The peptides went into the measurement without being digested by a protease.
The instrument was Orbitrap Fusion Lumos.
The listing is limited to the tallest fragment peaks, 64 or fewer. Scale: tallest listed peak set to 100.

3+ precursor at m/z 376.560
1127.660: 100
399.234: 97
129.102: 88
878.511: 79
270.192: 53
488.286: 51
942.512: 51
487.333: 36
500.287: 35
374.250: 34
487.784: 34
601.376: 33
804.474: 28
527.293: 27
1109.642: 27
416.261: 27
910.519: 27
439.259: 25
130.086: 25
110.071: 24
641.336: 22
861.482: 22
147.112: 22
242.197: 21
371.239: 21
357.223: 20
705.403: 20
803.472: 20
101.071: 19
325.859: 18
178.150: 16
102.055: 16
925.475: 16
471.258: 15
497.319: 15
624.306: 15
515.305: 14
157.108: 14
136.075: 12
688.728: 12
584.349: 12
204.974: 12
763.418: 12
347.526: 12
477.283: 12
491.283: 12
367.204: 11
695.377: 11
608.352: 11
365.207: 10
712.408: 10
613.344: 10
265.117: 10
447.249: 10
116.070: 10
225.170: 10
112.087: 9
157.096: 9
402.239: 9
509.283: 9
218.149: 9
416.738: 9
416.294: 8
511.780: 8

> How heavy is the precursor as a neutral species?
Computed: 1126.658 Da. Method: (m/z − 1.00728) × 3.

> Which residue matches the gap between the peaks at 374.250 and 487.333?
Taking the difference yields 113.083, in agreement with leucine or isoleucine (L/I), residue mass 113.084.

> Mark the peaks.
147.112 (y1 +K); 218.149 (y2 +A); 374.250 (y3 +R); 487.333 (y4 +I); 601.376 (y5 +N); 270.192 (b2 +RI); 399.234 (b3 +E); 527.293 (b4 +Q); 641.336 (b5 +N); 910.519 (b7 +IR); 491.283 (b8^2 +A); 129.102 (y1-H2O); 130.086 (y1-NH3); 357.223 (y3-NH3); 584.349 (y5-NH3); 712.408 (y6-NH3); 477.283 (y8-H2O^2); 509.283 (b4-H2O); 624.306 (b5-NH3); 447.249 (b7-NH3^2); 242.197 (a2); 371.239 (a3); 613.344 (a5); 1127.660 (precursor); 101.071 (Q immonium); 102.055 (E immonium); 112.087 (R-NH3 immonium)

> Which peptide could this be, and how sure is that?
RIEQNIRAK
Confidence: 99%

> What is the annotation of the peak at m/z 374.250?
The identity of the m/z 374.250 peak is y3: the last 3 residues (RAK), charge 1+.